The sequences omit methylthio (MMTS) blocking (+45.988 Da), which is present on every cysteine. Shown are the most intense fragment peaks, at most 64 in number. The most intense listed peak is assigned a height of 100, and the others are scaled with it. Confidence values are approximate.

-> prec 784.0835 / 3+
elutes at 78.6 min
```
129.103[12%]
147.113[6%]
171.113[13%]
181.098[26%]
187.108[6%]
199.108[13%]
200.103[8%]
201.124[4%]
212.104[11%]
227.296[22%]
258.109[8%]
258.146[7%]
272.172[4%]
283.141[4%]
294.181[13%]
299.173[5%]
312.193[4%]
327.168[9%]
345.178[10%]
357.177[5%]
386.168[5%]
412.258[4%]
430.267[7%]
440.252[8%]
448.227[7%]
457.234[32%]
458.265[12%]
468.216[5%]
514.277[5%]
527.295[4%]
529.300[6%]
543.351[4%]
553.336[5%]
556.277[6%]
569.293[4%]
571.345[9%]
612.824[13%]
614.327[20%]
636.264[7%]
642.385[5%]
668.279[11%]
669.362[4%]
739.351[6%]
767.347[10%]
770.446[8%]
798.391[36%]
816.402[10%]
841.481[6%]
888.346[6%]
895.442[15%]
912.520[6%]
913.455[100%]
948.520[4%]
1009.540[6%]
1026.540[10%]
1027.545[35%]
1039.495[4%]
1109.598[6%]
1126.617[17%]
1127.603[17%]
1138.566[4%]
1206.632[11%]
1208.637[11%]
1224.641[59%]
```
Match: IGSSLIAQAADVPTLPW(+15.99)SGSHVK
Posterior probability: 90%
Alternative assignments: -
Modifications: oxidation on W17 | Molecular formula: C105H168N28O33 | Mass error: -1.8 ppm | Intensity explained: 79% | Backbone bonds with an ion: 17 of 22
Fragment annotation: y1 at 147.113 | y5 at 527.295 | y6 at 614.327 | y7 at 816.402 | y8 at 913.455 | y8 2+ at 457.234 | y9 at 1026.540 | y11 at 1224.641 | y11 2+ at 612.824 | b2 at 171.113 | b3 at 258.146 | b4 at 345.178 | b5 at 458.265 | b6 at 571.345 | b7 at 642.385 | b8 at 770.446 | b9 at 841.481 | b10 at 912.520 | b11 at 1027.545 | b12 at 1126.617 | y1-H2O at 129.103 | y7-H2O at 798.391 | y8-H2O at 895.442 | y8-H2O 2+ at 448.227 | b4-H2O at 327.168 | b5-H2O at 440.252 | b6-H2O at 553.336 | b11-H2O at 1009.540 | b12-NH3 at 1109.598 | b13-NH3 at 1206.632 | a5 at 430.267 | a6 at 543.351 | int PT-H2O at 181.098 | int PT at 199.108 | int AQ at 200.103 | int SL at 201.124 | int AAD at 258.109 | int PTL-H2O at 294.181 | int PTL at 312.193 | int AADV at 357.177 | int QAAD at 386.168 | int PW(+15.99)SGSH at 668.279

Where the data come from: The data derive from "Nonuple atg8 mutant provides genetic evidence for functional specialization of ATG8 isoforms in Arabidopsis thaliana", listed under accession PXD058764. Organism of origin: Arabidopsis thaliana. The sample: strain: Col-0; material: seedlings, 7-day-old; extract: streptavidin pull-down of biotinylated proteins, on-bead trypsin digest. Protease used: trypsin. The instrument in this experiment was Orbitrap Exploris 480; ions were fragmented by HCD.